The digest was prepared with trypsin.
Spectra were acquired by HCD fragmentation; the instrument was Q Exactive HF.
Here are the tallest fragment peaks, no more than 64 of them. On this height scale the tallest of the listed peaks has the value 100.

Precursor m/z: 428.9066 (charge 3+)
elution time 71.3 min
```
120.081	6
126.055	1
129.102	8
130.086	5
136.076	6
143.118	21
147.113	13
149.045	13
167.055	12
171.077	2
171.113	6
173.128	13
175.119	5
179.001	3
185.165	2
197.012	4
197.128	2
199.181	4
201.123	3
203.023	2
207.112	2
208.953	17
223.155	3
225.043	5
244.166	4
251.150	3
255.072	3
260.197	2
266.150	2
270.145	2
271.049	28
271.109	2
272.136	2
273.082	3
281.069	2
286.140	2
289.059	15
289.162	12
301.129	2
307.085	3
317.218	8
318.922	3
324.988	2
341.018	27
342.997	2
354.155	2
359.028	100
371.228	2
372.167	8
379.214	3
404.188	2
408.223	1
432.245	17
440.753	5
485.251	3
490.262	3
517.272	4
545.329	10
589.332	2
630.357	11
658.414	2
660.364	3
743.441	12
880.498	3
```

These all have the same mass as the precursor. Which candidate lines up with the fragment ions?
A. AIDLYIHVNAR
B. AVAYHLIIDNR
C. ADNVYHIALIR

Choice B, AVAYHLIIDNR.

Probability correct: 0.99
Annotated peaks: a2 at 143.12, y7-NH3²⁺ at 432.25, y2 at 289.16, y6 at 743.44, y5 at 630.36, internal AYH at 372.17, b2 at 171.11, immonium Y at 136.08, y7²⁺ at 440.75, y1 at 175.12, y4 at 517.27, y7 at 880.50, internal AYHL at 485.25, y2-NH3 at 272.14, y3 at 404.19